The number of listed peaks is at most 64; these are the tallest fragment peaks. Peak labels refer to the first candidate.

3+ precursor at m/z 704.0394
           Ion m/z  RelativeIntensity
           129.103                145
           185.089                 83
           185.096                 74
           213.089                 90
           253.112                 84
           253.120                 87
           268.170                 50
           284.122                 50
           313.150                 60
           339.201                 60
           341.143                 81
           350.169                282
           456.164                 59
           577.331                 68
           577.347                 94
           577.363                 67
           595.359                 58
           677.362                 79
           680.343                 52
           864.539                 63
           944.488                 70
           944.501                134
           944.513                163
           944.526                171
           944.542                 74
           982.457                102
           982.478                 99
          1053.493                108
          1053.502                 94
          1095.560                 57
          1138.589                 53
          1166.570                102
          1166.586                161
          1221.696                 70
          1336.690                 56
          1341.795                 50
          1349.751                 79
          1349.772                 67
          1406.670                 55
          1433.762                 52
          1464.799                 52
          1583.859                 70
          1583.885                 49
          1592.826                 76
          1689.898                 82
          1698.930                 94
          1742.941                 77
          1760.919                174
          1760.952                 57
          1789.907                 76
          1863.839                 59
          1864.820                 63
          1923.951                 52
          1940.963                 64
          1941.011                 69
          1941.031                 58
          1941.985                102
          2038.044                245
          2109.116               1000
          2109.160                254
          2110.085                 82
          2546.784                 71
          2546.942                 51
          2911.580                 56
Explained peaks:
253.120 → y2
284.122 → b3
313.150 → internal QPS
339.201 → internal PGLA
341.143 → internal PDQ
350.169 → y3
595.359 → internal PGLAKQ
677.362 → y6
944.526 → y9
1053.493 → b9
1138.589 → a10
1166.586 → b10
1433.762 → b13
1583.885 → y14
1698.930 → y15
1742.941 → b16-18
1760.919 → b16
1941.985 → y17
2110.085 → parent
Matches:
1. APDQDEIQRLPGLAKQPSF (prob. 0.99)
PTMs: none
Chemical formula: C93H148N26O30
Calculated mass: 2109.0855 Da
Precursor error: +5.2 ppm
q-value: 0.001
Protein: Lysosomal protective protein (CTSA, P10619)
Measured neutral mass: 2109.096 Da
Order not fixed by the main ion series: A1-P2, E6-R9, P11-L13, A14-Q16, S18-F19

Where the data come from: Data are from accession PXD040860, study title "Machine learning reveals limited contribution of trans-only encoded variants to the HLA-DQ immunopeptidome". Taxon: Homo sapiens. Experimental condition: run type: fraction series; strain: IHW09084; material: HLA-homozygous B lymphoblastoid cells; medium: RPMI with 15% fetal bovine serum and sodium pyruvate; extract: HLA-DQ-bound peptides (SPVL3 antibody affinity eluate); fraction: RP-HPLC fraction 22. Protease: none. Instrument for these spectra: TripleTOF 5600.